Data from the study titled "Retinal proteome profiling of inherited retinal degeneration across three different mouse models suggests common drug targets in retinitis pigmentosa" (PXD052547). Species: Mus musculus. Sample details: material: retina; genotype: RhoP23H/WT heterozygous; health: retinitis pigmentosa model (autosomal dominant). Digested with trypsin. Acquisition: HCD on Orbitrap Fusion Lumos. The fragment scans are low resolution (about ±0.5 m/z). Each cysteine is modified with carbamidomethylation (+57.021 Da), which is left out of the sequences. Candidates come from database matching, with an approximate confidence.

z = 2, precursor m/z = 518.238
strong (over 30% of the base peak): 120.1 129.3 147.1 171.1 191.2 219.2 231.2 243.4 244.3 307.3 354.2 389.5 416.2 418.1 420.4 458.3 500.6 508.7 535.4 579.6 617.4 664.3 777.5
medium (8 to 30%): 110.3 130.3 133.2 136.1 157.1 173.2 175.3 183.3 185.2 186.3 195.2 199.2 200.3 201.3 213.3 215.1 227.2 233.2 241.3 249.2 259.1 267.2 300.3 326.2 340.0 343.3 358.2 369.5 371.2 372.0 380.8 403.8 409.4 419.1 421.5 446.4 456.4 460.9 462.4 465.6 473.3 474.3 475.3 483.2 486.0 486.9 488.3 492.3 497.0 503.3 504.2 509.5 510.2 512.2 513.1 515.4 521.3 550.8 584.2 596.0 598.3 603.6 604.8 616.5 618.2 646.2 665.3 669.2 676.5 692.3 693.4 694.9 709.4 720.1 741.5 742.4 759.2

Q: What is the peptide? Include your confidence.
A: EELEDICK, 0.99

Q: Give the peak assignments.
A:
y1-18: 129.3
y1: 147.1
a2: 231.2
b2: 259.1
y2: 307.3
b3-18: 354.2
y6^2: 389.5
y3: 420.4
y4: 535.4
b5: 616.5
y5: 664.3
y5 iso1: 665.3
y6: 777.5

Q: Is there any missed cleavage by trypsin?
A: No missed sites.

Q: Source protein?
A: Spliceosome associated factor 3, U4/U6 recycling protein (Sart3, Q9JLI8), residues 815 to 822.

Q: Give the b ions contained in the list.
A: b2 and b5.

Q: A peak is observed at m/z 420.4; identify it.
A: The signal at m/z 420.4 is annotated y3: the last 3 residues (ICK), charge 1+.